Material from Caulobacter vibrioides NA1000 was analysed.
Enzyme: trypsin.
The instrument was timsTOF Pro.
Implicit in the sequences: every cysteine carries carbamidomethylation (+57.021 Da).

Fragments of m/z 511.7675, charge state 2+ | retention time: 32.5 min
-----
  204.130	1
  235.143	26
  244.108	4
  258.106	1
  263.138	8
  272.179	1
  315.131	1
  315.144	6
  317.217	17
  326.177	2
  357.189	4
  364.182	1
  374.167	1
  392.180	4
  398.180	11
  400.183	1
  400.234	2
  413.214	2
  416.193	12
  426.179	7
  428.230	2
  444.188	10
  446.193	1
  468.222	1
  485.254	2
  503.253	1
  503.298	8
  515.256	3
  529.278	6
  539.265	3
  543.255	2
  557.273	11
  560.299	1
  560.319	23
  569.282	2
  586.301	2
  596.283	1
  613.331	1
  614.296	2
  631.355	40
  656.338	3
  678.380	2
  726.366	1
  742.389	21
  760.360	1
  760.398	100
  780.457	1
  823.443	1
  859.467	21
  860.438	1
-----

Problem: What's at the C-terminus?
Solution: K, lysine.

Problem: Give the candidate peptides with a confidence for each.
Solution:
1) YVEAGWLGK - firm, 99%

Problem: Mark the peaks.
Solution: 317.217 y_3, 503.298 y_4, 560.319 y_5, 631.355 y_6, 760.398 y_7, 859.467 y_8, 263.138 b_2, 392.180 b_3, 742.389 y_7-H2O, 374.167 b_3-H2O, 235.143 a_2, 364.182 a_3, 503.253 prec-NH3 2+, 244.108 internal GW, 258.106 internal EAG, 315.144 internal AGW, 357.189 internal GWL, 428.230 internal AGWL, 444.188 internal EAGW